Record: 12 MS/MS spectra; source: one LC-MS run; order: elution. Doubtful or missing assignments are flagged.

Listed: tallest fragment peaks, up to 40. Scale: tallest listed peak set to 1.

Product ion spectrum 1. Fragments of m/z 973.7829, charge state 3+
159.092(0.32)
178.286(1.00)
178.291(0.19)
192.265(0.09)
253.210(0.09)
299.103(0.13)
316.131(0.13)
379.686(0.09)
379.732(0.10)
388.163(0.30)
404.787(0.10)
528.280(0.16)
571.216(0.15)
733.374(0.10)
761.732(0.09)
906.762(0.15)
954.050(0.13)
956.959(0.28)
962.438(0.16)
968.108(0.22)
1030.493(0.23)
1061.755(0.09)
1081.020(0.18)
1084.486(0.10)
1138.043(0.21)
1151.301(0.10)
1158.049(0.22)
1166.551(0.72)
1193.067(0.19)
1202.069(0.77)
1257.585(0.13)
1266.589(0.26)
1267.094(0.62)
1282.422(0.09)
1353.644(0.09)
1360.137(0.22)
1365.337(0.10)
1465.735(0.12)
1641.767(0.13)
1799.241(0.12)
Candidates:
1) SNWEAGNTFTC[+57.0215]SVLHEGLHNHHTE[+14.0157]K (35%)
Fragment assignments:
528.28,y4
1465.74,y12
733.37,y12^2+
956.96,y16^2+
1030.49,y17^2+
1081.02,y18^2+
1138.04,y19^2+
1166.55,y20^2+
1202.07,y21^2+
1266.59,y22^2+
906.76,y23^3+
388.16,b3
1158.05,y20-17^2+
1193.07,y21-18^2+
1257.59,y22-18^2+
571.22,b5-17
968.11,parent-17^3+
316.13,int. WE
159.09,imm(W)
1267.09,y22^2+ isotope

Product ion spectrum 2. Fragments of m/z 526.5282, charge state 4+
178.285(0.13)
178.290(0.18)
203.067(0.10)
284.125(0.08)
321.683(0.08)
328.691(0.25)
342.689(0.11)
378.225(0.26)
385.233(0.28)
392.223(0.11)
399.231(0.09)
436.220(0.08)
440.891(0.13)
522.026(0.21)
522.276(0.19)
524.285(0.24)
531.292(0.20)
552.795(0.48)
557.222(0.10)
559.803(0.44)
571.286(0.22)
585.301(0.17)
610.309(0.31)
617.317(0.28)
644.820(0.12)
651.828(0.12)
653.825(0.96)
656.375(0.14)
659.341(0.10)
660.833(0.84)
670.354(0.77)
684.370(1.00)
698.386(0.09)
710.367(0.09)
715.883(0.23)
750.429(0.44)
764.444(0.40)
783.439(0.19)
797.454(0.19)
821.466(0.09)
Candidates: unknown

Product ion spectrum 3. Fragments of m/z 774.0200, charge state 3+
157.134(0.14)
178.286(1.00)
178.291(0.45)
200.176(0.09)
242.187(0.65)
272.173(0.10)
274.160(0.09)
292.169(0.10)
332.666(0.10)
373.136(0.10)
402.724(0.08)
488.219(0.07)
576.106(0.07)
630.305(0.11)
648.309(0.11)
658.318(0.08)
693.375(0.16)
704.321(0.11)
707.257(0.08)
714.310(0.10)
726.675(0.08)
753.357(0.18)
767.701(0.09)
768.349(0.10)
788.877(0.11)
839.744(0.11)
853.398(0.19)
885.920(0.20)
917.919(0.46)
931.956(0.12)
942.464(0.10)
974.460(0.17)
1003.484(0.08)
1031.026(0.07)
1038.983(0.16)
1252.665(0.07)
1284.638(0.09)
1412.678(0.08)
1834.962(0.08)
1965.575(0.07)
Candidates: unknown

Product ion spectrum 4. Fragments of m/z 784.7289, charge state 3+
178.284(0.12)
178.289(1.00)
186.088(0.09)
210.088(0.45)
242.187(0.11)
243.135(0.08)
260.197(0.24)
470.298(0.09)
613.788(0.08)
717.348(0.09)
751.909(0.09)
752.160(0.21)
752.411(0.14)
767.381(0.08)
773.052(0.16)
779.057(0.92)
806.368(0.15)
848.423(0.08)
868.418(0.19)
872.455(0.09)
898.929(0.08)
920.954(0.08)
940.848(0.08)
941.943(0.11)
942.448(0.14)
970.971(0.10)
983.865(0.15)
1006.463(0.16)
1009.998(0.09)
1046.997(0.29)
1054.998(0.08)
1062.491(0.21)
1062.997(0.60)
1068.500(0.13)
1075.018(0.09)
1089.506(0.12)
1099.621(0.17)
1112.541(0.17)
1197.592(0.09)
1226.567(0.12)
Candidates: not identified

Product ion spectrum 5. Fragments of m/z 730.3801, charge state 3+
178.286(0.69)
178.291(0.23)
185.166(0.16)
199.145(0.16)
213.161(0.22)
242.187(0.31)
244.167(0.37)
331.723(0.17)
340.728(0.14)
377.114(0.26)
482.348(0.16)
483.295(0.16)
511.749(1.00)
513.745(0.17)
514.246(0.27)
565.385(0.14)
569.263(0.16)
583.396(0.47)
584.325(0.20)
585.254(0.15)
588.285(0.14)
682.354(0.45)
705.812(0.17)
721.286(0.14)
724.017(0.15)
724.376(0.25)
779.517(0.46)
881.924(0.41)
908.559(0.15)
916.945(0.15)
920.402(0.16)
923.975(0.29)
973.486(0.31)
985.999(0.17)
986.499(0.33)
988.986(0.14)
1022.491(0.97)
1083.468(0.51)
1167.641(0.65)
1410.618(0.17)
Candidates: not identified

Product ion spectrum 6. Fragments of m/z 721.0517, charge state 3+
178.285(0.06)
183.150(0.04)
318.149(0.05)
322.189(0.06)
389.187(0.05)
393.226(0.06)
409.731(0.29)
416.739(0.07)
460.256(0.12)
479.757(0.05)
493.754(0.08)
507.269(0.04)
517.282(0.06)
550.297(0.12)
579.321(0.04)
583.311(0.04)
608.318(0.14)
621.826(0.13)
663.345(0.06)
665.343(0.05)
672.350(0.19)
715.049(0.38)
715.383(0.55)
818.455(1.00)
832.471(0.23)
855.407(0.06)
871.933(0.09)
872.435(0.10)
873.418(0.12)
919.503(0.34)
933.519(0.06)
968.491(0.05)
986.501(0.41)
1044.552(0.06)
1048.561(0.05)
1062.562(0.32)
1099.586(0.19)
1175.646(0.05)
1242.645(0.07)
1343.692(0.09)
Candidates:
1) GLM[+15.9949]AKPDGSIIE[+14.0157]TPITANFR (90%)
Source protein: DNA-directed RNA polymerase subunit beta' (rpoC, P0A8T8)
Stretches of unproven order: G1-M3, P6-S9, P14-I15, A17-N18, F19-R20
Fragment assignments:
322.19,y2
507.27,y4
608.32,y5
818.46,y7
409.73,y7^2+
919.50,y8
460.26,y8^2+
1062.56,y9
1175.65,y10
318.15,b3
389.19,b4
517.28,b5
873.42,b9
986.50,b10
493.75,b10^2+
1099.59,b11
550.30,b11^2+
1242.65,b12
621.83,b12^2+
1343.69,b13
672.35,b13^2+
1044.55,y9-18
579.32,y10-18^2+
855.41,b9-18
968.49,b10-18
663.35,b13-18^2+
715.05,parent-18^3+
715.38,parent-17^3+
583.31,int. PDGSII

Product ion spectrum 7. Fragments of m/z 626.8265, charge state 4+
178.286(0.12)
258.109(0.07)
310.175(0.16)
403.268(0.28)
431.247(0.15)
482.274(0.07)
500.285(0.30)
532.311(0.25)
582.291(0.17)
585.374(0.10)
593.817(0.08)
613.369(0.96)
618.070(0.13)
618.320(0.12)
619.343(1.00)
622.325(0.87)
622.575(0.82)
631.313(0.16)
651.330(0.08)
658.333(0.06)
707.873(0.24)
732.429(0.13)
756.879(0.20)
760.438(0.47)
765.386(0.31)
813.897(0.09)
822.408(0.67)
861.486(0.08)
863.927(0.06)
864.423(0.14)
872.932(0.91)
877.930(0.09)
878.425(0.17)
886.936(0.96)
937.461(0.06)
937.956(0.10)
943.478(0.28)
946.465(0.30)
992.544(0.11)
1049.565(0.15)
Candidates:
1) RIETLFTNDLDHGPYISETLR[+14.0157] (55%)
2) RIETLFTNDLDHGPYISE[+14.0157]TLR (35%)
Source protein: DNA-directed RNA polymerase subunit beta (rpoB, P0A8V4)
Fragment assignments (top candidate):
403.27,y3
532.31,y4
619.34,y5
310.18,y5^2+
732.43,y6
992.54,y8
1049.57,y9
593.82,y10^2+
651.33,y11^2+
707.87,y12^2+
765.39,y13^2+
822.41,y14^2+
872.93,y15^2+
582.29,y15^3+
946.47,y16^2+
631.31,y16^3+
500.29,b4
613.37,b5
760.44,b6
861.49,b7
431.25,b7^2+
756.88,b13^2+
886.94,b15^2+
943.48,b16^2+
658.33,b17^3+
813.90,y14-17^2+
863.93,y15-18^2+
864.42,y15-17^2+
937.46,y16-18^2+
937.96,y16-17^2+
482.27,b4-18
877.93,b15-18^2+
878.43,b15-17^2+
585.37,a5
622.33,parent-18^4+
622.58,parent-17^4+

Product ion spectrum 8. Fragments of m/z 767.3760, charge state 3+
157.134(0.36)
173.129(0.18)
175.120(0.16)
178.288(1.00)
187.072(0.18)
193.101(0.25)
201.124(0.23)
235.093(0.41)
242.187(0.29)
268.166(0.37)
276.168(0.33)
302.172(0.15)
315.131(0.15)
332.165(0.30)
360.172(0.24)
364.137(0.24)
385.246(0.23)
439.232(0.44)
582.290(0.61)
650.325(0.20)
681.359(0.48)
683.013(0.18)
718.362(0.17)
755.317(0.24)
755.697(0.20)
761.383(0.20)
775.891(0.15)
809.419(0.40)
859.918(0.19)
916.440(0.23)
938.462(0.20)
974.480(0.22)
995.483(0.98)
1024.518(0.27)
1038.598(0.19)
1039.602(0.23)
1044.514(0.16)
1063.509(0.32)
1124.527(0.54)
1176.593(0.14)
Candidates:
1) ATIVNAGSSDFLEGEQVE[+14.0157]YSR[+14.0157] (90%)
Source protein: DNA-directed RNA polymerase subunit beta' (rpoC, P0A8T8)
Stretches of unproven order: A1-V4, N5-D10, S20-R21
Fragment assignments:
276.17,y2
439.23,y3
582.29,y4
681.36,y5
809.42,y6
938.46,y7
995.48,y8
1124.53,y9
385.25,b4
916.44,b10
1063.51,b11
1176.59,b12
268.17,b3-18
187.07,int. EG
315.13,int. GEQ

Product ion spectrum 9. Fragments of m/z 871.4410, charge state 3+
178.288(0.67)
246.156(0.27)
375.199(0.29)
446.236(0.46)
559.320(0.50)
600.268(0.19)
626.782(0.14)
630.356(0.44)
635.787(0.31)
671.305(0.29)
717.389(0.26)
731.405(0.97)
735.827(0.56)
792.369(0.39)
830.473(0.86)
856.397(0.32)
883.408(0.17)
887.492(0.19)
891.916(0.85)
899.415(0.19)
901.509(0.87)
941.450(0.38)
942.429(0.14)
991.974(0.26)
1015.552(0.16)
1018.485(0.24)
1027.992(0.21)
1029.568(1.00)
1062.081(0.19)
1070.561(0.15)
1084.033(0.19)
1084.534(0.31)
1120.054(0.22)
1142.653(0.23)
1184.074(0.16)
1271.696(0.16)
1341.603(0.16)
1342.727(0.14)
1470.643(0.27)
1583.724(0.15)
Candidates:
1) E[+14.0157]RQEQQEQEAAELQAVTAIAEGR[+14.0157] (15%)
2) ERQE[+14.0157]QQEQEAAELQAVTAIAEGR[+14.0157] (15%)
3) ERQE[+14.0157]QQEQEAAELQAVTAIAE[+14.0157]GR (15%)
4) E[+14.0157]RQEQQEQEAAELQAVTAIAE[+14.0157]GR (15%)
Fragment assignments (top candidate):
246.16,y2
375.20,y3
446.24,y4
559.32,y5
630.36,y6
731.41,y7
830.47,y8
901.51,y9
1029.57,y10
1142.65,y11
1271.70,y12
1342.73,y13
942.43,b7
600.27,b9^2+
635.79,b10^2+
1341.60,b11
671.31,b11^2+
1470.64,b12
735.83,b12^2+
1583.72,b13
792.37,b13^2+
856.40,b14^2+
891.92,b15^2+
941.45,b16^2+
991.97,b17^2+
1084.03,b19^2+
1184.07,b21^2+
1084.53,y20-17^2+
626.78,b10-18^2+
883.41,b15-17^2+
1018.49,b18-18^2+

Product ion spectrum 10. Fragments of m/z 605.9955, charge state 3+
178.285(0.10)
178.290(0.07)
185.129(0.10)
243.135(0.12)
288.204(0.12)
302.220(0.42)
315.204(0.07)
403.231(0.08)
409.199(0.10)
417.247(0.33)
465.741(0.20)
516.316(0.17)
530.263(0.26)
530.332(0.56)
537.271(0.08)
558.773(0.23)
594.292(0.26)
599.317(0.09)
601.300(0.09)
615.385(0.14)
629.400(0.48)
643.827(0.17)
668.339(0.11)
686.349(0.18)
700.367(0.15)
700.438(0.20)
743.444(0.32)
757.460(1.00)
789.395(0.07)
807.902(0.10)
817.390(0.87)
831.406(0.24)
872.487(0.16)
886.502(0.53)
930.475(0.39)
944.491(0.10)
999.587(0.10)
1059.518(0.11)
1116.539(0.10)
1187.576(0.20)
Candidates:
1) ERAEISMLEGAVLD[+14.0157]IR (70%)
2) ERAEISMLEGAVLDIR[+14.0157] (20%)
Source protein: Glutathione S-transferase class-mu 26 kDa isozyme (P08515)
Fragment assignments (top candidate):
288.20,y2
417.25,y3
530.33,y4
629.40,y5
315.20,y5^2+
700.44,y6
757.46,y7
886.50,y8
999.59,y9
599.32,b5
686.35,b6
817.39,b7
409.20,b7^2+
930.48,b8
465.74,b8^2+
1059.52,b9
530.26,b9^2+
1116.54,b10
558.77,b10^2+
1187.58,b11
594.29,b11^2+
643.83,b12^2+
700.37,b13^2+
668.34,b6-18
789.40,a7
243.14,int. EI

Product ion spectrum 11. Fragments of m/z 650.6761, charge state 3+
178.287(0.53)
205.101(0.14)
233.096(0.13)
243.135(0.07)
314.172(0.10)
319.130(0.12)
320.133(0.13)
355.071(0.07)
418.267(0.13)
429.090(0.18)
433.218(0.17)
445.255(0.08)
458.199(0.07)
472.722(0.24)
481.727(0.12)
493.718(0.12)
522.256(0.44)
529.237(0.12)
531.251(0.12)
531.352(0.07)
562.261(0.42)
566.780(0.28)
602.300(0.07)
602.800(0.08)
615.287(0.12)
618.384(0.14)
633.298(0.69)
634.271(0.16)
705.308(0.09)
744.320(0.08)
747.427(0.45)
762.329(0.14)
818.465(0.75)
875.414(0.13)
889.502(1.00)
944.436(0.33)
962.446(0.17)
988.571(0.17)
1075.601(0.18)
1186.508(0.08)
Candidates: unassigned

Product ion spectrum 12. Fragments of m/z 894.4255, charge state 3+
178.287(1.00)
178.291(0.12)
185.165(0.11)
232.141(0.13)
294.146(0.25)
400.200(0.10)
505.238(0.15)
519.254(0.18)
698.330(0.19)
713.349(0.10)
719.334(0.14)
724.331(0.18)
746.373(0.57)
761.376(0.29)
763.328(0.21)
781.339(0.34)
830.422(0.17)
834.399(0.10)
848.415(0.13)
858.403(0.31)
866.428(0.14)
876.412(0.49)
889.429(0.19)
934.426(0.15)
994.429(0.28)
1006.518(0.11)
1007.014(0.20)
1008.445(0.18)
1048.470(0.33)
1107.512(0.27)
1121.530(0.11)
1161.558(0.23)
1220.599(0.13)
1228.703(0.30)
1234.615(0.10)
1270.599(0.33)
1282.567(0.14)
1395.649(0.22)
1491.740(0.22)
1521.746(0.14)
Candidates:
1) AAAWFAEEDTGAQVLLC[+57.0215]SE[+14.0157]IGSEGR (20%)
2) AAAWFAEEDTGAQVLLC[+57.0215]SEIGSE[+14.0157]GR (20%)
Fragment assignments (top candidate):
232.14,y2
505.24,y5
761.38,y7
848.42,y8
1008.45,y9
1121.53,y10
1234.62,y11
400.20,b4

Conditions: Organism: Escherichia coli. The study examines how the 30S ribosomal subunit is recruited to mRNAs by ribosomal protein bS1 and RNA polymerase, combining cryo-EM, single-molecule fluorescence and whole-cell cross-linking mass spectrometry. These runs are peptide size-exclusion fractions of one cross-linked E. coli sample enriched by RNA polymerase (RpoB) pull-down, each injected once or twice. Conditions of this sample: fraction: peptide SEC fraction 8. Enzyme: trypsin. Recorded with HCD fragmentation (instrument: Orbitrap Fusion Lumos).